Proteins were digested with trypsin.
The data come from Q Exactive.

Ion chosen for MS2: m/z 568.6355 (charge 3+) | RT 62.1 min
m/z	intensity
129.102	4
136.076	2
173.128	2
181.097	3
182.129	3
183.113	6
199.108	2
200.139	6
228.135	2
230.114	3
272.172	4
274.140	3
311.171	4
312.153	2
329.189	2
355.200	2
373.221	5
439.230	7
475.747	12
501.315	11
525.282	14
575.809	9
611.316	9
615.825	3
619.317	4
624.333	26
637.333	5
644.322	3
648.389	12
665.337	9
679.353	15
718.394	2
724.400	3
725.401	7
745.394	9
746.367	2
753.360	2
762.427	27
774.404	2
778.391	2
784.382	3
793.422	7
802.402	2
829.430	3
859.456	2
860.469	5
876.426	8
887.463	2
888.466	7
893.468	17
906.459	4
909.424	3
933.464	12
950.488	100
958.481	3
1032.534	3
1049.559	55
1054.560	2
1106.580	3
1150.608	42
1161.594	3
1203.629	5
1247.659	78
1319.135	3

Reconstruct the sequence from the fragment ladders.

The precursor at m/z 568.6355 with charge 3+ has a neutral mass of 1702.885 Da.

y ladder (C-terminus first), start = water + proton (19.018):
y2 272.172: +253.154 = a mass that would fit P + R
y3 373.221: +101.049 = T
y4 501.315: +128.094 = K
y5 648.389: +147.074 = F
y6 762.427: +114.038 = N
y7 893.468: +131.041 = M
y8 950.488: +57.020 = G
y9 1049.559: +99.071 = V
y10 1150.608: +101.049 = T
y11 1247.659: +97.051 = P
From the final y ion to the full peptide (MH+): 456.23 = a gap, not read here

Putting the steps together: [gap 456.23]PTVGMNFKT[gap 253.154]. This is not a full sequence.

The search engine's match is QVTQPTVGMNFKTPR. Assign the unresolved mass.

456.23 = QVTQ (calculated 456.233)
253.154 = PR (calculated 253.154)
Total: 1702.882 Da calculated, 1702.885 Da from the precursor.

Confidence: 99%
Ion assignments:
181.097  int. PT-H2O
199.108  int. PT
200.139  a2+
228.135  b2+
230.114  int. TQ
272.172  y2+
311.171  b3-H2O+
312.153  b3-NH3+
355.200  int. PTVG
373.221  y3+
439.230  b4-H2O+
475.747  y8++
501.315  y4+
525.282  y9++
575.809  y10++
615.825  y11-NH3++
624.333  y11++
637.333  b6-H2O+
648.389  y5+
679.353  y12-H2O++
745.394  y6-NH3+
762.427  y6+
793.422  b8-H2O+
893.468  y7+
933.464  y8-NH3+
950.488  y8+
1032.534  y9-NH3+
1049.559  y9+
1150.608  y10+
1247.659  y11+